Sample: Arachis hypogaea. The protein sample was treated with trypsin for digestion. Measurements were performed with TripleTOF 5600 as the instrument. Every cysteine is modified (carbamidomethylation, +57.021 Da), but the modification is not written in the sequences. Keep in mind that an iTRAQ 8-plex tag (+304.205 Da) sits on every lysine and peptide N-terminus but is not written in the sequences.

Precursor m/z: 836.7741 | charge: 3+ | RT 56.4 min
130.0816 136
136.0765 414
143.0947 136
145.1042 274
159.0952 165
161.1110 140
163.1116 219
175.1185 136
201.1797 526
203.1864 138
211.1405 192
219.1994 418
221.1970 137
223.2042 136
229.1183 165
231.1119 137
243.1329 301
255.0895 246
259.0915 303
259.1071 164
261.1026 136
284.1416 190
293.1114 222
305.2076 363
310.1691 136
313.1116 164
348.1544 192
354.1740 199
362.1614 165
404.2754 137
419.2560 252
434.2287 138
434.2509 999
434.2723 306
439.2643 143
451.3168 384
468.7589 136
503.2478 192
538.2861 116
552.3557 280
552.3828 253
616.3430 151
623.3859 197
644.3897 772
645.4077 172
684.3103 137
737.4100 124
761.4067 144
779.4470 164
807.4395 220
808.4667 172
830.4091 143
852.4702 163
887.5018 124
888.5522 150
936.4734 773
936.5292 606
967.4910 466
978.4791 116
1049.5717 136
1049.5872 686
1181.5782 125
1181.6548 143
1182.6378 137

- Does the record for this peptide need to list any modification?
  No, there is none to report.

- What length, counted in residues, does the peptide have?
  The peptide is 16 residues long.

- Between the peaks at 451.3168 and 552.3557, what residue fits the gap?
  Taking the difference yields 101.0389, in agreement with threonine (T), residue mass 101.0477.

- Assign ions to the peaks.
  y(1) +K at 451.32; y(2) +T at 552.36; y(5) +DNA at 852.47; y(6) +D at 967.49; y(8) +TL at 1181.65; b(1) +E at 434.25; b(3) +PL at 644.39; b(4) +Y at 807.44; b(6) +EL at 1049.59; int. PLYE at 503.25; Y immonium at 136.08

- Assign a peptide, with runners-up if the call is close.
  EPLYELMFTLDDNATK (high)

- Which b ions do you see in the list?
  b1, b3, b4 and b6.

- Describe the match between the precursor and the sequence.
  Theoretical m/z = 836.7766, thus error = -3.0 ppm.

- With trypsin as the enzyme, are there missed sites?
  None present.

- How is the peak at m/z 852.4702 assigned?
  m/z 852.4702 is y(5): the last 5 residues (DNATK), charge 1+.